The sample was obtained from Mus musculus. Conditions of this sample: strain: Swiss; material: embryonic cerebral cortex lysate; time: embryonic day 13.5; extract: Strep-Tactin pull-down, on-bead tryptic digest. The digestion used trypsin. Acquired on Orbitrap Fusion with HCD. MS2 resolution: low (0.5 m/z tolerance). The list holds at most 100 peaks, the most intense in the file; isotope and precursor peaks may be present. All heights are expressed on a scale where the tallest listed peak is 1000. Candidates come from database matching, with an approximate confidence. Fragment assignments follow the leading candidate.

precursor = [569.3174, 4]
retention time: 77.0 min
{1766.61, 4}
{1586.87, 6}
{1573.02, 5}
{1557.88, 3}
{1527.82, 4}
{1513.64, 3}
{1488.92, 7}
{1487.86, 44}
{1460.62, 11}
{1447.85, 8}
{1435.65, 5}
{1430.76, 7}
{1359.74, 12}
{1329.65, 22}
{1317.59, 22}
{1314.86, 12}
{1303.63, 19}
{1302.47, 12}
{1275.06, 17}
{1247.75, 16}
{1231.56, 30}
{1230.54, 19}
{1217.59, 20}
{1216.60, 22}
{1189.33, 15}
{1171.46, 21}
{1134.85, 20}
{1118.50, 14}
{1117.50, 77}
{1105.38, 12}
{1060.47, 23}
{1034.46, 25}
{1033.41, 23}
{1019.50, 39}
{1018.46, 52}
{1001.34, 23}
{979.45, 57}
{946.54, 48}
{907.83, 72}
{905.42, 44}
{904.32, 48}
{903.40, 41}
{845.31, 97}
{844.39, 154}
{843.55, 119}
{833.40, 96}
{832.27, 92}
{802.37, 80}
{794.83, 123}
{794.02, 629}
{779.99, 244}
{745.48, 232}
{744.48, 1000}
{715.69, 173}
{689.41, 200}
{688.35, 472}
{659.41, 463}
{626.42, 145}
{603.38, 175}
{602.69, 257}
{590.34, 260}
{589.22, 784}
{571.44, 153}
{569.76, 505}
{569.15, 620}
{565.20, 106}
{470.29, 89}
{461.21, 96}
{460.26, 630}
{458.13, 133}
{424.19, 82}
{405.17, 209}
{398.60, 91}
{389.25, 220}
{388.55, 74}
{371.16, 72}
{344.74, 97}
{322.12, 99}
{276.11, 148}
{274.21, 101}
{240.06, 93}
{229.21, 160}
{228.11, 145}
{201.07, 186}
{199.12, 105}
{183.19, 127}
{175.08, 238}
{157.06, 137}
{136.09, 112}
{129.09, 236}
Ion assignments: y1 = 175.08 | y2 = 276.11 | y3 = 389.25 | y4 = 460.26 | y5 = 589.22 | y6 = 688.35 | y6++ = 344.74 | y8 = 844.39 | y17++ = 903.40 | b4 = 470.29 | b12 = 1317.59 | b12++ = 659.41 | b13 = 1430.76 | b13++ = 715.69 | b14 = 1487.86 | b14++ = 744.48 | b15 = 1586.87 | b15++ = 794.02 | b16++ = 843.55 | b17++ = 907.83 | y1-H2O = 157.06 | b2-H2O = 240.06 | b7-NH3 = 802.37 | b11++ or y17+++ = 602.69 | imm(Y) = 136.09 | y4 isotope = 461.21 | y5 isotope = 590.34 | y6 isotope = 689.41 | y8 isotope = 845.31 | b14 isotope = 1488.92
Best hit: KELVGEYGRGDLIGVVEALTR [very high]
Monoisotopic mass: 2273.2379 Da | Error: +1.1 ppm | Matched intensity: 57% | Protein: Patatin-like phospholipase domain-containing protein 6 (Pnpla6, Q3TRM4)